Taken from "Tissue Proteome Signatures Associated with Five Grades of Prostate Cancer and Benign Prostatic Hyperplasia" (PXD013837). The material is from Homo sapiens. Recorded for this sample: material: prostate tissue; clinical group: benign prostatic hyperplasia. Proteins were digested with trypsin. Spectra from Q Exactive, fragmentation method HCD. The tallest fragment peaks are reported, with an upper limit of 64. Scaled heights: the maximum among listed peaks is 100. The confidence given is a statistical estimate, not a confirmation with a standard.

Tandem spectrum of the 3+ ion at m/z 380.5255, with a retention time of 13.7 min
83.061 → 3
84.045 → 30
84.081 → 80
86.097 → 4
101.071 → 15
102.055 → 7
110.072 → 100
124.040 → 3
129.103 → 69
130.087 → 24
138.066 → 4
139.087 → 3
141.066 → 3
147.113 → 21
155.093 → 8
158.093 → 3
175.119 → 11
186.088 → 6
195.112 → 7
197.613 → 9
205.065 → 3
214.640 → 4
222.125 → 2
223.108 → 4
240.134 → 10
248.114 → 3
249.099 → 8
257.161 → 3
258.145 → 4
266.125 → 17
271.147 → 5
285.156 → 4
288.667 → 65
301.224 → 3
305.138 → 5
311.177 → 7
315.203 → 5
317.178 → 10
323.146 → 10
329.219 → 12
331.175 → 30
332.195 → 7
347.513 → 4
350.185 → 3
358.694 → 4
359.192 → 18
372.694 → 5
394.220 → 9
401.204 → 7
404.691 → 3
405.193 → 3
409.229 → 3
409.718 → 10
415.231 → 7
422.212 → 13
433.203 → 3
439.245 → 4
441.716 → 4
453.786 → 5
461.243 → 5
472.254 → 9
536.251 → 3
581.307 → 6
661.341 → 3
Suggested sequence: (-17.03)-QRAGGEPWGAK (90%)
PTMs: cyclisation to pyroglutamate on the N-terminus
Chemical formula: C50H74N16O15
Monoisotopic mass: 1138.5520 Da
Error: +2.4 ppm
Bonds covered: 5 of 10
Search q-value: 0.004
Source protein: Cell cycle and apoptosis regulator protein 2 (CCAR2, Q8N163)
Identified fragments: 84.045 -> a1, 84.081 -> imm. K-NH3, 101.071 -> imm. Q, 102.055 -> imm. E, 129.103 -> y1-H2O, 130.087 -> y1-NH3, 147.113 -> y1, 257.161 -> y3-H2O, 258.145 -> y3-NH3, 271.147 -> y5-NH3++, 311.177 -> a3, 372.694 -> y7++, 401.204 -> y8++, 433.203 -> b8++, 461.243 -> y4